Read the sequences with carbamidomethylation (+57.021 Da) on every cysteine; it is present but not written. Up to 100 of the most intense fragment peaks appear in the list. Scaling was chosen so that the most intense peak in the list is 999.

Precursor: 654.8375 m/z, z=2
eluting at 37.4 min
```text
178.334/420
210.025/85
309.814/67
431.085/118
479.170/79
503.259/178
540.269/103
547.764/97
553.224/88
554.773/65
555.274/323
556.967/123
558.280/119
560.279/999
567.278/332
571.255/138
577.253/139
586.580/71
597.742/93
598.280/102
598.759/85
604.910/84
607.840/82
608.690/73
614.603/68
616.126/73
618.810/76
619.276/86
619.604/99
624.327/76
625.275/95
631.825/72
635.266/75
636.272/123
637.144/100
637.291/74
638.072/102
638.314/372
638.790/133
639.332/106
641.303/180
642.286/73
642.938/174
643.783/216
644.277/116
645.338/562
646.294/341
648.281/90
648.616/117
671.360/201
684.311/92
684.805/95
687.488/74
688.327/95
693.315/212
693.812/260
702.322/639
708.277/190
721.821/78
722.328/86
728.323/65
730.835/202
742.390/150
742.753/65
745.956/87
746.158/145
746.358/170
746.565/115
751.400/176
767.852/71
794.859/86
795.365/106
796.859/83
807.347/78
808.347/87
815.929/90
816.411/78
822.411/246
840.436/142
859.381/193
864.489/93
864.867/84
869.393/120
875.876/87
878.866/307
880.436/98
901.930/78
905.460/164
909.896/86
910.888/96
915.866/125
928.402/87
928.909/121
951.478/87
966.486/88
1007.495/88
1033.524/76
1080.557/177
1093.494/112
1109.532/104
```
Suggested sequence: DISELIAYQEK
Estimated probability: 90%
Next best: none
Modified residues: none
Calculated mass: 1307.6609 Da
Matched intensity: 14%
Cleavages seen: 7 of 10
Assignments: b5-H2O at 540.269 | b5 at 558.280 | y4 at 567.278 | y5 at 638.314 | b6 at 671.360 | b7 at 742.390 | y6 at 751.400 | y7 at 864.489 | b8 at 905.460 | b9 at 1033.524 | y9 at 1080.557

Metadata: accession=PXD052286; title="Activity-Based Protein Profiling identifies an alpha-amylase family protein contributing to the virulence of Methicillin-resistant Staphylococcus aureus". The sample is from Staphylococcus aureus. Digestion protease: trypsin. Setup: LTQ Orbitrap, CID.